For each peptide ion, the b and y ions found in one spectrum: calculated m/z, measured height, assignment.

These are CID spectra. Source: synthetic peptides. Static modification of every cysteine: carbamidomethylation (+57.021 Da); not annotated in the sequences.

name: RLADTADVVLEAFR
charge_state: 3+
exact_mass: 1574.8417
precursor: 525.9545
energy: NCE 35
{471.26, 100} [b9^2]
{635.35, 53} [y5]
{592.32, 43} [b11^2]
{628.34, 33} [b6]
{421.72, 32} [b8^2]
{627.84, 28} [b12^2]
{393.22, 26} [y3]
{842.44, 25} [b8]
{322.19, 24} [y2]
{734.42, 20} [y6]
{941.51, 16} [b9]
{743.37, 13} [b7]
{318.18, 13} [y5^2]
{367.71, 12} [y6^2]
{701.37, 11} [b13^2]
{417.25, 4} [y7^2]
{175.12, 4} [y1]
{372.19, 4} [b7^2]
{474.76, 3} [y8^2]
{522.27, 3} [y4]
{456.26, 1} [b4]
{314.67, 1} [b6^2]
{557.30, 1} [b5]
{948.51, 1} [y8]
{833.49, 1} [y7]
{510.28, 1} [y9^2]
{197.12, 1} [y3^2]
{341.23, 1} [b3]
{270.19, 1} [b2]
{171.12, 1} [b3^2]
{1054.59, 1} [b10]
{710.38, 1} [y13^2]
{527.80, 1} [b10^2]

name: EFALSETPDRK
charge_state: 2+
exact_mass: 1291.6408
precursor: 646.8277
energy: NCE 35
{832.42, 100} [y7]
{515.29, 50} [y4]
{616.34, 50} [y5]
{508.77, 34} [y9^2]
{303.21, 33} [y2]
{745.38, 32} [y6]
{945.50, 30} [y8]
{582.31, 24} [y10^2]
{348.16, 23} [b3]
{1016.54, 19} [y9]
{990.44, 13} [b9]
{473.25, 12} [y8^2]
{778.36, 10} [b7]
{1146.54, 9} [b10]
{277.12, 8} [b2]
{416.71, 6} [y7^2]
{461.24, 5} [b4]
{677.31, 5} [b6]
{573.77, 4} [b10^2]
{548.27, 4} [b5]
{418.24, 2} [y3]
{308.67, 1} [y5^2]
{875.41, 1} [b8]
{373.20, 1} [y6^2]
{1163.61, 1} [y10]

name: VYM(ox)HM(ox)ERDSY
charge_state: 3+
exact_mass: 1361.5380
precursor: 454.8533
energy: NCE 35
{632.24, 100} [y9^2]
{550.71, 84} [y8^2]
{591.24, 15} [b9^2]
{477.19, 6} [y7^2]
{263.14, 6} [b2]
{547.23, 3} [b4]
{547.72, 3} [b8^2]
{408.66, 2} [y6^2]
{182.08, 2} [y1]
{412.16, 1} [b6^2]
{816.32, 1} [y6]
{540.24, 1} [y4]
{269.11, 1} [y2]
{669.28, 1} [y5]
{953.38, 1} [y7]
{274.12, 1} [b4^2]
{490.21, 1} [b7^2]
{347.64, 1} [b5^2]
{410.17, 1} [b3]
{384.14, 1} [y3]
{694.27, 1} [b5]
{335.15, 1} [y5^2]
{270.62, 1} [y4^2]
{1100.41, 1} [y8]

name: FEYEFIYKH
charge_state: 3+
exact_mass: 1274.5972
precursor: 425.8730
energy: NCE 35
{500.25, 100} [y7^2]
{277.12, 15} [b2]
{564.77, 13} [y8^2]
{354.20, 8} [y5^2]
{447.24, 4} [y3]
{156.08, 3} [y1]
{707.39, 3} [y5]
{716.29, 2} [b5]
{569.22, 2} [b4]
{560.32, 2} [y4]
{440.18, 1} [b3]
{418.72, 1} [y6^2]
{280.66, 1} [y4^2]
{284.17, 1} [y2]
{836.43, 1} [y6]
{224.12, 1} [y3^2]
{829.38, 1} [b6]
{992.44, 1} [b7]

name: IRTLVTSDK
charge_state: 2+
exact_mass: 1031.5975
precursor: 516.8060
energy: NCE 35
{886.50, 100} [b8]
{583.39, 56} [b5]
{450.22, 39} [y4]
{684.44, 31} [b6]
{771.47, 27} [b7]
{349.17, 21} [y3]
{763.42, 21} [y7]
{262.14, 17} [y2]
{484.32, 15} [b4]
{549.29, 7} [y5]
{460.26, 6} [y8^2]
{270.19, 5} [b2]
{342.72, 4} [b6^2]
{147.11, 3} [y1]
{371.24, 3} [b3]
{662.37, 3} [y6]
{443.75, 1} [b8^2]
{919.52, 1} [y8]
{386.24, 1} [b7^2]
{382.21, 1} [y7^2]
{292.20, 1} [b5^2]

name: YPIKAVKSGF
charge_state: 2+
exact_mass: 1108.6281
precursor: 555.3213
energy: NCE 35
{473.79, 100} [y9^2]
{736.44, 78} [y7]
{608.34, 62} [y6]
{537.30, 43} [y5]
{849.52, 40} [y8]
{472.78, 29} [b9^2]
{672.41, 26} [b6]
{438.23, 23} [y4]
{261.12, 23} [b2]
{800.50, 19} [b7]
{425.26, 18} [y8^2]
{374.21, 17} [b3]
{502.30, 16} [b4]
{444.27, 16} [b8^2]
{368.72, 11} [y7^2]
{310.14, 8} [y3]
{166.09, 8} [y1]
{573.34, 8} [b5]
{946.57, 7} [y9]
{400.76, 7} [b7^2]
{223.11, 5} [y2]
{944.56, 4} [b9]
{887.53, 3} [b8]
{287.17, 1} [b5^2]
{269.16, 1} [y5^2]

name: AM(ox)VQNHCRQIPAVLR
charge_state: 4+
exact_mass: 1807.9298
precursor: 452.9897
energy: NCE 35
{530.96, 100} [y13^3]
{418.87, 35} [b10^3]
{627.80, 25} [b10^2]
{555.36, 23} [y5]
{579.97, 23} [y14^3]
{278.18, 18} [y5^2]
{571.25, 9} [b9^2]
{387.27, 8} [y3]
{711.84, 7} [b12^2]
{497.94, 7} [y12^3]
{474.90, 6} [b12^3]
{288.20, 5} [y2]
{219.08, 5} [b2]
{458.31, 5} [y4]
{381.17, 4} [b9^3]
{417.24, 3} [y10^3]
{334.73, 1} [y6^2]
{682.37, 1} [y11^2]
{761.37, 1} [b13^2]
{446.21, 1} [b4]
{175.12, 1} [y1]
{560.25, 1} [b5]
{318.15, 1} [b3]
{318.21, 1} [y8^3]
{625.35, 1} [y10^2]
{349.16, 1} [b6^2]
{476.81, 1} [y8^2]
{194.14, 1} [y3^2]
{676.32, 1} [b11^2]
{398.76, 1} [y7^2]
{545.61, 1} [b14^3]
{796.50, 1} [y7]
{507.22, 1} [b8^2]
{668.45, 1} [y6]
{869.45, 1} [y14^2]
{697.31, 1} [b6]
{1013.44, 1} [b8]
{1141.50, 1} [b9]
{451.22, 1} [b11^3]

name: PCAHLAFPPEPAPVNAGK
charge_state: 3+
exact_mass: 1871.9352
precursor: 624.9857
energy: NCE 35
{538.79, 100} [y11^2]
{797.38, 56} [b7]
{753.43, 46} [y8]
{560.77, 35} [b10^2]
{612.32, 32} [y12^2]
{377.22, 26} [y8^2]
{447.72, 19} [b8^2]
{979.52, 15} [y10]
{585.34, 14} [y6]
{650.31, 13} [b6]
{1120.52, 10} [b10]
{609.29, 9} [b11^2]
{656.37, 7} [y7]
{399.19, 6} [b7^2]
{644.81, 6} [b12^2]
{579.27, 6} [b5]
{496.24, 6} [b9^2]
{490.26, 6} [y10^2]
{863.92, 5} [b17^2]
{894.43, 4} [b8]
{488.28, 3} [y5]
{275.17, 3} [y3]
{882.47, 3} [y9]
{325.66, 3} [b6^2]
{1076.57, 3} [y11]
{466.19, 3} [b4]
{808.43, 3} [y16^2]
{258.09, 2} [b2]
{293.17, 2} [y6^2]
{704.39, 2} [y14^2]
{888.45, 2} [y17^2]
{835.41, 2} [b16^2]
{693.34, 2} [b13^2]
{290.14, 2} [b5^2]
{389.21, 2} [y4]
{328.69, 1} [y7^2]
{329.13, 1} [b3]
{195.11, 1} [y4^2]
{991.48, 1} [b9]
{204.13, 1} [y2]
{1288.61, 1} [b12]
{1294.68, 1} [y13]